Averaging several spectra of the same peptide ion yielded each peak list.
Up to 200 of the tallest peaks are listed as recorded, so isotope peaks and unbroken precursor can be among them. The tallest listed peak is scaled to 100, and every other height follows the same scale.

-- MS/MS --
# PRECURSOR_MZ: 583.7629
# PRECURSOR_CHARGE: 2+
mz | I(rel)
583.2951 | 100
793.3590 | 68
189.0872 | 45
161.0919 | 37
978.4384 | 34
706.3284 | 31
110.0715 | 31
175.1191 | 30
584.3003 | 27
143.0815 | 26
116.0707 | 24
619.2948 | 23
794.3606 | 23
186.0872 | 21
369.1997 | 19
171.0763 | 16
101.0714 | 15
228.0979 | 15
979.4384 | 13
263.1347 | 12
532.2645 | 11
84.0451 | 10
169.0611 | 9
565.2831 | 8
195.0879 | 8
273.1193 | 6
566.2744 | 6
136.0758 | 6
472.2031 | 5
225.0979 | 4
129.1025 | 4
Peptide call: STGQSSSYGHR
Match confidence: 0.99
Mods: none; Monoisotopic mass: 1165.5112 Da; Explained intensity: 67%; Bonds covered: 7 of 10; Order taken from the database: S1-T2, G3-Q4, G9-H10
Matched peaks:
y7	793.3590
b2	189.0872
a2	161.0919
y9	978.4384
y6	706.3284
imm(H)	110.0715
y1	175.1191
y5	619.2948
y7 isotope	794.3606
GQ internal	186.0872
y3	369.1997
b2-18	171.0763
imm(Q)	101.0714
b3-18	228.0979
y9 isotope	979.4384
y4	532.2645
imm(Q-17)	84.0451
GH internal	195.0879
GQS internal	273.1193
imm(Y)	136.0758

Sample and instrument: Taxonomy: Homo sapiens. How were the ions fragmented? By HCD.